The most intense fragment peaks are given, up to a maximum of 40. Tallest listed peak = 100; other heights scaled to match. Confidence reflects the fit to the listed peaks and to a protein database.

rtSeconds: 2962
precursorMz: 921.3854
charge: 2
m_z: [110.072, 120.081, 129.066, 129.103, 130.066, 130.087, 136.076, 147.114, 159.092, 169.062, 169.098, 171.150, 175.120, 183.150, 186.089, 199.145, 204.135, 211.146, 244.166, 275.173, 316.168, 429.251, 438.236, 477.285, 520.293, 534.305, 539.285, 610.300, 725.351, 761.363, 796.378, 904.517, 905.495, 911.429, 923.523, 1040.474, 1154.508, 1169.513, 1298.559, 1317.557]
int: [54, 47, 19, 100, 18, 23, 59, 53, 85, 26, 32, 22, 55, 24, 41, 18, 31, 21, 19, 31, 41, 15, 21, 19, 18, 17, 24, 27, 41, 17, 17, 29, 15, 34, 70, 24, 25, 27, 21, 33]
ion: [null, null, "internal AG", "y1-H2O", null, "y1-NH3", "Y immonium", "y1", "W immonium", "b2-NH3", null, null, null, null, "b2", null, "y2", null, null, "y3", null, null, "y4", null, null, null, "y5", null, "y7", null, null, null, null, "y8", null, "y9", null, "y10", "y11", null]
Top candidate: GQGDWEEEWGETYAGK
Probability: 0.99
PTMs: none | Elemental formula: C81H108N20O30 | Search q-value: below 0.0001 | Neutral mass: 1840.756 Da | Stretches of unproven order: G1-Q2, G3-W5, G10-E11

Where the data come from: Digestion was done with trypsin. MS2 fragmentation method: HCD.